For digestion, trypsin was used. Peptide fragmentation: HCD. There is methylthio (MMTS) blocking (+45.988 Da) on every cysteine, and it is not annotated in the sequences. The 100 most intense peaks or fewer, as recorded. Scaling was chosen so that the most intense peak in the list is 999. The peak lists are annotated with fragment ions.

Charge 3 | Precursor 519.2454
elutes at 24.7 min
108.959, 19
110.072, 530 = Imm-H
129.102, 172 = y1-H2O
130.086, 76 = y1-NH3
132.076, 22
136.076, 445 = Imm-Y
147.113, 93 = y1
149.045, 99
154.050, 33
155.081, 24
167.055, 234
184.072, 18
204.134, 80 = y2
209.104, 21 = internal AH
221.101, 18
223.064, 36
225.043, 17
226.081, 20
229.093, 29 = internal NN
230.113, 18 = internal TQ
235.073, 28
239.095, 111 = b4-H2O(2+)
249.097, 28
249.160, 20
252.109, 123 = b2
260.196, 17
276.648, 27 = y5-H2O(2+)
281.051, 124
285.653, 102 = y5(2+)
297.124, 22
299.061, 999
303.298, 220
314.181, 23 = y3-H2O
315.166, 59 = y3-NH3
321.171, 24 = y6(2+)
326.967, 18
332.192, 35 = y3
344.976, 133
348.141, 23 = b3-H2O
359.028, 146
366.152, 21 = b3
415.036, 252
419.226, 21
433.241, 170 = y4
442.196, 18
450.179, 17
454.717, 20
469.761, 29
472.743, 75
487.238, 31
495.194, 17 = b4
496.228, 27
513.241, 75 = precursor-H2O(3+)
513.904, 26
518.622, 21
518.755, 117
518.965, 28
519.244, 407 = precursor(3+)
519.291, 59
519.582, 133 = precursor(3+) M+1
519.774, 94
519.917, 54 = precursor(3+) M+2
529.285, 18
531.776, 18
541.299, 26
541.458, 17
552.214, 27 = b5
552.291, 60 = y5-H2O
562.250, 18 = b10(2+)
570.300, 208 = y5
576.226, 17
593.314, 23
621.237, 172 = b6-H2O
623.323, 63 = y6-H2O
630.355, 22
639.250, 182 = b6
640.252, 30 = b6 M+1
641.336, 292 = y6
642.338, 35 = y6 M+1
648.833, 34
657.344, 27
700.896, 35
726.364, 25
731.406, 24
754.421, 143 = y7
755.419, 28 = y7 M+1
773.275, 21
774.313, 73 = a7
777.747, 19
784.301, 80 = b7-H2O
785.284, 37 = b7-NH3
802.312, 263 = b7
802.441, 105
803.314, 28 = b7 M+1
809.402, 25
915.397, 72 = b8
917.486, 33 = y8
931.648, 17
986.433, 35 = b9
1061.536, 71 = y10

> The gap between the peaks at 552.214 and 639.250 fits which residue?
With a residue mass of 87.032, serine (S) matches the gap of 87.036.

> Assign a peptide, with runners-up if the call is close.
HNNEGSYLAHTQGK (prob. 0.99)

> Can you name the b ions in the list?
b2, b3, b4, b5, b6, b7, b8, b9 and b10.

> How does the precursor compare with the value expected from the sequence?
m/z calculated: 519.2464. Resulting error: -2.0 ppm.

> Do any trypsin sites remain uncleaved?
There are none.

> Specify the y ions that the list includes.
y1, y2, y3, y4, y5, y6, y7, y8 and y10.